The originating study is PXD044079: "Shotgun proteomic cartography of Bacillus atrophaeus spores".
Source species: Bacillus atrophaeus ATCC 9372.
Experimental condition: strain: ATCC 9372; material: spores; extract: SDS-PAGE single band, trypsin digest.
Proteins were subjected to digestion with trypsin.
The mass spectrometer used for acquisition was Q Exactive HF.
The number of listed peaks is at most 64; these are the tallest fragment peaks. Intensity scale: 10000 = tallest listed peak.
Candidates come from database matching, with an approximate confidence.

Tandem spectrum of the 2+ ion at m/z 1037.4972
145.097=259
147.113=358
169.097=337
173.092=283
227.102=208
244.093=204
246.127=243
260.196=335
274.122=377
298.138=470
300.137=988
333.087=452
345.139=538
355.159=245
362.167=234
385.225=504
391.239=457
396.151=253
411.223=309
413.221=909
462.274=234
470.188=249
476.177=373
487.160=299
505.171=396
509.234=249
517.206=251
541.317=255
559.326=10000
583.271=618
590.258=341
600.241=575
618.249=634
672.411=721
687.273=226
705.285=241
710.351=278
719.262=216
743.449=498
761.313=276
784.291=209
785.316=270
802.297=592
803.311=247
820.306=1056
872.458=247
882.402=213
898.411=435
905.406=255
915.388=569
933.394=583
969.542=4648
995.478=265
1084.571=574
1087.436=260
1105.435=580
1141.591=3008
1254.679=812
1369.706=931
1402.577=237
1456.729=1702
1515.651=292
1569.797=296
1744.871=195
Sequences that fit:
#1 TAGDC[Carbamidomethyl]LSDIGDPEAIPAMIK [0.99]
PTMs: carbamidomethylation on C5
Elemental formula: C87H144N22O32S2
Theoretical neutral mass: 2072.9758 Da
Error: +1.9 ppm
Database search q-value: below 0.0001
Protein match: Lyase (BATR1942_08790, A0ABM5LXT6)
Protein positions: 284-303
Precursor neutral mass: 2072.980 Da
Fragment annotation:
145.097=259 [a2]
147.113=358 [y1]
169.097=337 [int PA]
173.092=283 [b2]
227.102=208 [int PE]
244.093=204 [int AGD]
246.127=243 [int C[Carbamidomethyl]L-CO]
260.196=335 [y2]
274.122=377 [int C[Carbamidomethyl]L]
298.138=470 [int PEA]
300.137=988 [int PAM]
333.087=452 [int GDC[Carbamidomethyl]]
345.139=538 [b4]
355.159=245 [?]
362.167=234 [?]
385.225=504 [?]
391.239=457 [y3]
396.151=253 [?]
411.223=309 [int PEAI]
413.221=909 [int IPAM]
462.274=234 [y4]
470.188=249 [?]
476.177=373 [int DC[Carbamidomethyl]LS]
487.160=299 [b5-H2O]
505.171=396 [b5]
509.234=249 [?]
517.206=251 [?]
541.317=255 [?]
559.326=10000 [y5]
583.271=618 [?]
590.258=341 [a6]
600.241=575 [b6-H2O]
618.249=634 [b6]
672.411=721 [y6]
687.273=226 [b7-H2O]
705.285=241 [b7]
710.351=278 [?]
719.262=216 [?]
743.449=498 [y7]
761.313=276 [?]
784.291=209 [?]
785.316=270 [?]
802.297=592 [b8-H2O]
803.311=247 [?]
820.306=1056 [b8]
872.458=247 [?]
882.402=213 [?]
898.411=435 [?]
905.406=255 [a9]
915.388=569 [b9-H2O]
933.394=583 [b9]
969.542=4648 [y9]
995.478=265 [?]
1084.571=574 [y10]
1087.436=260 [b11-H2O]
1105.435=580 [b11]
1141.591=3008 [y11]
1254.679=812 [y12]
1369.706=931 [y13]
1402.577=237 [b14]
1456.729=1702 [y14]
1515.651=292 [b15]
1569.797=296 [y15]
1744.871=195 [?]